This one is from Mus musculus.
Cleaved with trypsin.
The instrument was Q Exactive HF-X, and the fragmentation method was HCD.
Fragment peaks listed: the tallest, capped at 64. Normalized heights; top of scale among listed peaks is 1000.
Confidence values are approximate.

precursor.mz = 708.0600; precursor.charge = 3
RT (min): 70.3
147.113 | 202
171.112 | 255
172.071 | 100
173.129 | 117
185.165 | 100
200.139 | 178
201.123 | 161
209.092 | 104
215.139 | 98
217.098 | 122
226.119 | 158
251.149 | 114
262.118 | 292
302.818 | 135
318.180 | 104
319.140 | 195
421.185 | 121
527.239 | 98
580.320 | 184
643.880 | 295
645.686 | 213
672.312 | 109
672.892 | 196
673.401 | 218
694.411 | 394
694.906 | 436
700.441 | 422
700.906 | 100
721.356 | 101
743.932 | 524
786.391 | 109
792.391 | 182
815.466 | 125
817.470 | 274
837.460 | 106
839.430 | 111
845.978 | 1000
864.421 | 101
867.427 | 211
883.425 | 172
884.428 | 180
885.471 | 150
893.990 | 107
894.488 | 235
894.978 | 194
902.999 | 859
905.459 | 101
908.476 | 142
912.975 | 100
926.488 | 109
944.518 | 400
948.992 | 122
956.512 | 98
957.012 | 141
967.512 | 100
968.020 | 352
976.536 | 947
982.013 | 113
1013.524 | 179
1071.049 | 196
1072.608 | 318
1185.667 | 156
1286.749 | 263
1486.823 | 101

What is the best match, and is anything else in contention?
GIFNGFSITLKEDGVRGLAK (0.99)

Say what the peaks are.
845.978	y16 2+
976.536	y18 2+
902.999	y17 2+
743.932	y14 2+
700.441	y7
944.518	y9
968.020	y18-NH3 2+
1072.608	y10
643.880	y12 2+
262.118	internal-FN
817.470	y15 2+
1286.749	y12
171.112	b2
894.488	y17-NH3 2+
147.113	y1
319.140	internal-FNG
200.139	y2-H2O
201.123	y2-NH3
815.466	y8
926.488	y9-H2O
893.990	y17-H2O 2+
837.460	y16-NH3 2+
318.180	b3
967.512	y18-H2O 2+
172.071	internal-NG
215.139	internal-IT

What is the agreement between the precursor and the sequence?
The calculated m/z equals 708.0600; accordingly, the error equals 0.0 ppm.

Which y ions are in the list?
y1, y7, y8, y9, y10, y12, y14, y15, y16, y17 and y18.

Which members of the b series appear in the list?
b2 and b3.

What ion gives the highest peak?
What appears at m/z 845.978 is y16 2+, namely the last 16 residues (GFSITLKEDGVRGLAK), charge 2+.